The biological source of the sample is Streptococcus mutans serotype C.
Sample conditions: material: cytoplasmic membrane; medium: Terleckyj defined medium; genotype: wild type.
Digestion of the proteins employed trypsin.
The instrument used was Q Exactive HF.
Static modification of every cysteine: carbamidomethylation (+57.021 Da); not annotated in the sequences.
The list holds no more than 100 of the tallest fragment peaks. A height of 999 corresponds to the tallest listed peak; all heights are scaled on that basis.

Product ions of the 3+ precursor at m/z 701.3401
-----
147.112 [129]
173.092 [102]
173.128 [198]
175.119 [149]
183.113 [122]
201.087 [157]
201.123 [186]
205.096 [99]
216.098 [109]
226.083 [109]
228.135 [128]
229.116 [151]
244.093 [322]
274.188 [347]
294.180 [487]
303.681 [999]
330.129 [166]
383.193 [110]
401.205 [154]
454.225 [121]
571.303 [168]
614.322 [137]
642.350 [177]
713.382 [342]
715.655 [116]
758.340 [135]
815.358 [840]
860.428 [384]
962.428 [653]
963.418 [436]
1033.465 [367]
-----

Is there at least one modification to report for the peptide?
No, nothing to report.

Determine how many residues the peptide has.
It has 20 residues.

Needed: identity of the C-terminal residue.
Lysine (K)

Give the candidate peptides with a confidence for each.
VTAEVAAAINEAFGSFDDFK
Confidence: 99%

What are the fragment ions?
[(147.112, "y1"), (173.092, "int(TA)"), (173.128, "a2"), (183.113, "b2-H2O"), (201.087, "int(AE)"), (201.123, "b2"), (205.096, "int(FG)"), (216.098, "int(NE-CO)"), (226.083, "int(NE-H2O)"), (228.135, "int(IN)"), (229.116, "int(EV)"), (244.093, "int(NE)"), (294.180, "y2"), (383.193, "b4-H2O"), (401.205, "b4"), (571.303, "b6"), (642.350, "b7"), (713.382, "b8"), (758.340, "y6"), (815.358, "y7"), (962.428, "y8"), (1033.465, "y9")]